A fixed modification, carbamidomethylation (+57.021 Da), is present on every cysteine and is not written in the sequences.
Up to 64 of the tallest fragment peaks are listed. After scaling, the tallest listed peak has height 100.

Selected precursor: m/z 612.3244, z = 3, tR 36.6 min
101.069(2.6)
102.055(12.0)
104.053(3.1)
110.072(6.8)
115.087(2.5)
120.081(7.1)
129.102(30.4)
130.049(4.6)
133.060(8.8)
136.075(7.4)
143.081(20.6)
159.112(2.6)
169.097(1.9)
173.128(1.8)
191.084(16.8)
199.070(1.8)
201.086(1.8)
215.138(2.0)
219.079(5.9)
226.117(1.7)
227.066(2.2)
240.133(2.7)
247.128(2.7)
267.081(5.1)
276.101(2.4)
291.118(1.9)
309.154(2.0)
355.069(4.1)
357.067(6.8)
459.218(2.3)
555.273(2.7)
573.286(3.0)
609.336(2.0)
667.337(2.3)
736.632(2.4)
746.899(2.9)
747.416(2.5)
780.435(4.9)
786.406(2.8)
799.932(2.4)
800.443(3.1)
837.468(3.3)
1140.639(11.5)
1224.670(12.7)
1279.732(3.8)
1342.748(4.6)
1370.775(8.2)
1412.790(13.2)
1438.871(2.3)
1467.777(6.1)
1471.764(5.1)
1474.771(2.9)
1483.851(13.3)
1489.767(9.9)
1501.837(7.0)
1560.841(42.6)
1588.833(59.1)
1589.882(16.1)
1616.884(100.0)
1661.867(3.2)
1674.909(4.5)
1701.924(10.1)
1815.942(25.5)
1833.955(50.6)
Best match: SMGFGAERKIRQAGVID
Conf.: 90%
Modified residues: none
Calculated monoisotopic mass: 1833.9520 Da
Precursor error: -0.3 ppm
Intensity explained: 48%
Cleavages seen: 6 of 16
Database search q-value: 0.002
Protein match: Cold shock domain-containing protein E1 (CSDE1, O75534)
Residues: 782-798
Taxon: Homo sapiens
Precursor neutral mass: 1833.951 Da
Order not shown by the fragments: S1-M2, G5-G14
Annotation: {"E immonium": 102.055, "M immonium": 104.053, "F immonium": 120.081, "a2+": 191.084, "int AE": 201.086, "b2+": 219.079, "y2+": 247.128, "b3+": 276.101, "y14++": 780.435, "b15-NH3++": 786.406, "y13+": 1412.790, "b14-H2O+": 1471.764, "b14+": 1489.767, "a15+": 1560.841, "b15+": 1588.833, "y15+": 1616.884, "b16+": 1701.924}

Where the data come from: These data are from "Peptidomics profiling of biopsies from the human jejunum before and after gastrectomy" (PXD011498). Species of origin: Homo sapiens. Sample conditions: material: jejunum biopsy tissue; extract: peptides, guanidine HCl homogenate, acetonitrile precipitation, HLB solid phase extraction, reduced and alkylated. Which protease was used? None; the peptides were measured undigested. The mass spectrometer was Q Exactive.